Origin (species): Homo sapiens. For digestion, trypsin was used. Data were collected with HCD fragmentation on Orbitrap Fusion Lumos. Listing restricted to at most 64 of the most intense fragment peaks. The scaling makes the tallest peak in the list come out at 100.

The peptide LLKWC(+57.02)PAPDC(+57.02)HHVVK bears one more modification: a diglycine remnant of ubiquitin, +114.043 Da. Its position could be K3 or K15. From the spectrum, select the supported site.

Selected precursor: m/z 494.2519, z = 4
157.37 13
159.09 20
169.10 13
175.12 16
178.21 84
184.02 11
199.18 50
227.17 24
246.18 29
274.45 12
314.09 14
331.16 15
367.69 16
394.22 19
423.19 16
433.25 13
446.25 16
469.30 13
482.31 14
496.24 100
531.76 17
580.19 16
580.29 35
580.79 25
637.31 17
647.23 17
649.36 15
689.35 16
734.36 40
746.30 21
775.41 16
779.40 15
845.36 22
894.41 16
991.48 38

The assignment to K3 agrees with y8^2 at 496.24, y10^2 at 580.29 and y8 at 991.48, while the assignment to K15 does not. The site is K3, and the peptide is written LLK(+114.04)WC(+57.02)PAPDC(+57.02)HHVVK.

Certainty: 0.99
Peak identities: immonium W = 159.09, internal-PA = 169.10, a2 = 199.18, b2 = 227.17, y2 = 246.18, y8^3 = 331.16, b3 = 469.30, y4 = 482.31, y8^2 = 496.24, y9^2 = 531.76, y10^2 = 580.29, internal-PDC(+57.02)HH = 647.23, internal-PDC(+57.02)HHV = 746.30, y6 = 779.40, y7 = 894.41, y8 = 991.48